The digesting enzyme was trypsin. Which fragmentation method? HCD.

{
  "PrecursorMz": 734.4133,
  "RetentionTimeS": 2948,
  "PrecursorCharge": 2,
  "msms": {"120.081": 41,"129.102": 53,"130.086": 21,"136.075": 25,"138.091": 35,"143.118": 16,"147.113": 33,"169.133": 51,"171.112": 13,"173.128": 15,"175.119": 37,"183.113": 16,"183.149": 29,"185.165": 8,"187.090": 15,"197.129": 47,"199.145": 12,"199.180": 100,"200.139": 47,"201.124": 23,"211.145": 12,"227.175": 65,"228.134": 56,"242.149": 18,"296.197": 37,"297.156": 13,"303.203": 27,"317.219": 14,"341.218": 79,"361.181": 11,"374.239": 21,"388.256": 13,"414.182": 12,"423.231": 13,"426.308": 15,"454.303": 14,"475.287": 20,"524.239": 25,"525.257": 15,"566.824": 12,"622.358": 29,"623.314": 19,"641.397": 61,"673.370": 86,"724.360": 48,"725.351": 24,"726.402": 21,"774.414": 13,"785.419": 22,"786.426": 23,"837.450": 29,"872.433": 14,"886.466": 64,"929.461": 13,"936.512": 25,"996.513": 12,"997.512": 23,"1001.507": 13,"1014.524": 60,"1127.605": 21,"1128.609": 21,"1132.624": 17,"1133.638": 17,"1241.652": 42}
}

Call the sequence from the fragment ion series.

The precursor sits at m/z 734.4133 with charge 2+, so the neutral mass is 1466.812 Da.

Take water plus a proton (19.018) as the start and read the y series from the C-terminus:
y1 147.113: +128.095 = K
y(n) 303.203: +156.090 = a gap that could be R, or G + V
y(n) 374.239: +71.036 = A
y(n) 475.287: +101.048 = T
y(n) 622.358: +147.071 = F
y(n) 785.419: +163.061 = Y
y(n) 886.466: +101.047 = T
y(n) 1014.524: +128.058 = Q
y(n) 1127.605: +113.081 = L/I
y(n) 1241.652: +114.047 = N
Taking the last y ion from MH+ leaves 226.17 = a mass that would fit L/I + L/I

Take a proton (1.007) as the start and read the b series from the N-terminus:
b2 227.175: +226.168 = a mass that would fit L/I + L/I
b3 341.218: +114.043 = N
b4 454.303: +113.085 = L/I

The steps fix (226.168 Da)NLQTYFTA(156.090 Da)K, where a mass stands for residues that they leave open. Leu and Ile weigh the same, so both are written L.

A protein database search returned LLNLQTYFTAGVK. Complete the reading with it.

LL accounts for the 226.168 gap (calc. 226.168).
GV accounts for the 156.090 gap (calc. 156.090).
Peptide mass: 1466.813 Da (calculated).

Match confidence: 0.99
Peak annotations:
mz,ion
120.081,F immonium
129.102,y1-H2O
130.086,y1-NH3
136.075,Y immonium
147.113,y1
199.180,a2
227.175,b2
228.134,AGV internal
303.203,y3
341.218,b3
374.239,y4
426.308,a4
454.303,b4
475.287,y5
622.358,y6
785.419,y7
886.466,y8
996.513,y9-H2O
1014.524,y9
1127.605,y10
1128.609,y10 isotope
1241.652,y11